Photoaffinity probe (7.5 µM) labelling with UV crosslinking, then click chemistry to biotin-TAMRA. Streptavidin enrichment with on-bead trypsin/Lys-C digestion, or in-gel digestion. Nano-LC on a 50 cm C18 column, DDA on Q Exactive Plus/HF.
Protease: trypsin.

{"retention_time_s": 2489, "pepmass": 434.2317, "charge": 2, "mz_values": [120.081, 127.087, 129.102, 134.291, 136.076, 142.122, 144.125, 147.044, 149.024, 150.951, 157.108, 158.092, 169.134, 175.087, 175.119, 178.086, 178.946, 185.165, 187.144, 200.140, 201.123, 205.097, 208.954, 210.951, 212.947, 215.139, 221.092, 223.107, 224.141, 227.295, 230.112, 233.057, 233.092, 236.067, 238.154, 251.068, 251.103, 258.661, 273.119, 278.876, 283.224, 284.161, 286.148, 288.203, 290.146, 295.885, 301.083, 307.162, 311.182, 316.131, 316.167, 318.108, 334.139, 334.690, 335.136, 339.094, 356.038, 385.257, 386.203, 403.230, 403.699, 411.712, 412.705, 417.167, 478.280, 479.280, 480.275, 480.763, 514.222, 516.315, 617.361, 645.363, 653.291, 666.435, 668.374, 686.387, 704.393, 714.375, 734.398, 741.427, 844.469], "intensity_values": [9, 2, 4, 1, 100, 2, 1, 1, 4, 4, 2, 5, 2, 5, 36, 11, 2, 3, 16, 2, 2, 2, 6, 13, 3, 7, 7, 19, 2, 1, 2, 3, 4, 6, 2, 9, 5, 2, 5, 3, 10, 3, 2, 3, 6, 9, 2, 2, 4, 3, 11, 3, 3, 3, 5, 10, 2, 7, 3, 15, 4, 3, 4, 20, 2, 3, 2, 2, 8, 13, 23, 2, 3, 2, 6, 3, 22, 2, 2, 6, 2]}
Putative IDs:
#1 YSTLLDR - 0.99
Modifications: none
Theoretical neutral mass: 866.4498 Da
Precursor mass error: -1.1 ppm
Residues the ladder does not order: none
Ion assignments:
136.076: imm Y
157.108: y1-H2O
158.092: y1-NH3
175.119: y1
187.144: int TL-CO
215.139: int TL
223.107: a2
233.092: b2-H2O
251.103: b2
258.661: y4++
273.119: y2-NH3
290.146: y2
334.139: b3-H2O
386.203: y3-NH3
403.230: y3
516.315: y4
617.361: y5
686.387: y6-H2O
704.393: y6